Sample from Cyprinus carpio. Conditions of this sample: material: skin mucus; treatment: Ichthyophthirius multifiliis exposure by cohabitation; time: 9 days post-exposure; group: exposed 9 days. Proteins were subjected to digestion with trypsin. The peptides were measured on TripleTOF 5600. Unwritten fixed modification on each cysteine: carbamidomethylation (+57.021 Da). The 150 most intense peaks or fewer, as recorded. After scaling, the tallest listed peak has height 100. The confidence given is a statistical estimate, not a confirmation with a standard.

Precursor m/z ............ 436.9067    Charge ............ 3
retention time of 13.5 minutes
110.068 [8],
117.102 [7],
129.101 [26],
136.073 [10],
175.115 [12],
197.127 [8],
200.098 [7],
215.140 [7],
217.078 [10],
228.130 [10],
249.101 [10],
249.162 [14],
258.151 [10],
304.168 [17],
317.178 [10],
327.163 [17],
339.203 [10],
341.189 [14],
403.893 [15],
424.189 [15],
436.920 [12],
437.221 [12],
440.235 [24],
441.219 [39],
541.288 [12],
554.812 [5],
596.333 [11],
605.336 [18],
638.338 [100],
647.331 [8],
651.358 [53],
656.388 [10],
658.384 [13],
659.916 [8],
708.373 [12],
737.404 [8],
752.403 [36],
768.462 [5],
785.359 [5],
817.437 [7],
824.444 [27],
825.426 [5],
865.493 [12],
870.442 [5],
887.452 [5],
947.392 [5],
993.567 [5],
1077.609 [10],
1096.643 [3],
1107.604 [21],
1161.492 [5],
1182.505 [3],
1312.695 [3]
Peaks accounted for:
| m/z | ion |
|---|---|
| 228.130 | b(2) |
| 440.235 | y(4) |
| 541.288 | y(5) |
| 638.338 | y(6) |
| 737.404 | y(7) |
| 824.444 | y(8) |
Call: VQSAVSVPTHAGR
Probability: 0.99
Mods: none | Formula: C55H93N19O18 | Precursor mass error: +2.8 ppm | Backbone bonds with an ion: 6 of 12 | Residues whose order the peaks leave open: V1-Q2, S3-V5, H10-R13